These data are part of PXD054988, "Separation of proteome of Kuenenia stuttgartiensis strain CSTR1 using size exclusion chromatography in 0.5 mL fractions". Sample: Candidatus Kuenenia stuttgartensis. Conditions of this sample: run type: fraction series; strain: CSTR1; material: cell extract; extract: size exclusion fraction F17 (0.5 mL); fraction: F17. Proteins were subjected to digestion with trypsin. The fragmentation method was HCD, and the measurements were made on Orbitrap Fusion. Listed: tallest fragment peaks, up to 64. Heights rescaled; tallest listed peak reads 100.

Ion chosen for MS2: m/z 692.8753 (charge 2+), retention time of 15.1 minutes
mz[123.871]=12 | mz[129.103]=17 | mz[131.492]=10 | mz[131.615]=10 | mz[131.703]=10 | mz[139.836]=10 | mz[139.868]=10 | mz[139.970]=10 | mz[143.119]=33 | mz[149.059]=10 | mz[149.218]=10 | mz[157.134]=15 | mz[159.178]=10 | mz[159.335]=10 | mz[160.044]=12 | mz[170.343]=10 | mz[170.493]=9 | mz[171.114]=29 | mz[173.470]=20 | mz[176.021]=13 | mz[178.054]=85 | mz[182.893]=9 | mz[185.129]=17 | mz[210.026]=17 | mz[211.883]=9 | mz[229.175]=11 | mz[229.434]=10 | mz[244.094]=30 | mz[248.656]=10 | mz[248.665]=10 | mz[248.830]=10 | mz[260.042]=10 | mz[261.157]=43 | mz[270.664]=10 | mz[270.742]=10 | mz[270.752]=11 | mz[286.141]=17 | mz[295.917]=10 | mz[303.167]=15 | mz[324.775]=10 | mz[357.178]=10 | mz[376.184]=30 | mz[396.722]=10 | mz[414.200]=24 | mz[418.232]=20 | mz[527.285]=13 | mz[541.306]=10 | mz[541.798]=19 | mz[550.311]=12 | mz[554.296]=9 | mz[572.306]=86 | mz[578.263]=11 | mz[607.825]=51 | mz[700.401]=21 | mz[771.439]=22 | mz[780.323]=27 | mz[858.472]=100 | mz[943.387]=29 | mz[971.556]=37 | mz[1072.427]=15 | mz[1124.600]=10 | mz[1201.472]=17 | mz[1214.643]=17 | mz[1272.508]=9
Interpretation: AVDQLSAKPVN[Deamidated]GGK [secure, 99%]
PTMs: deamidation on N11
Mass error: +0.2 ppm
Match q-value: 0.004
Precursor neutral mass: 1383.736 Da
Annotation: 261.157 -> y3, 376.184 -> y4, 572.306 -> y6, 700.401 -> y7, 771.439 -> y8, 858.472 -> y9, 971.556 -> y10, 550.311 -> y11^2, 1214.643 -> y12, 607.825 -> y12^2, 171.114 -> b2, 286.141 -> b3, 414.200 -> b4, 527.285 -> b5, 1124.600 -> b11, 129.103 -> y1-18, 541.306 -> y11-18^2, 541.798 -> y11-17^2, 554.296 -> b11-17^2, 143.119 -> a2, 244.094 -> internal DQ, 357.178 -> internal DQL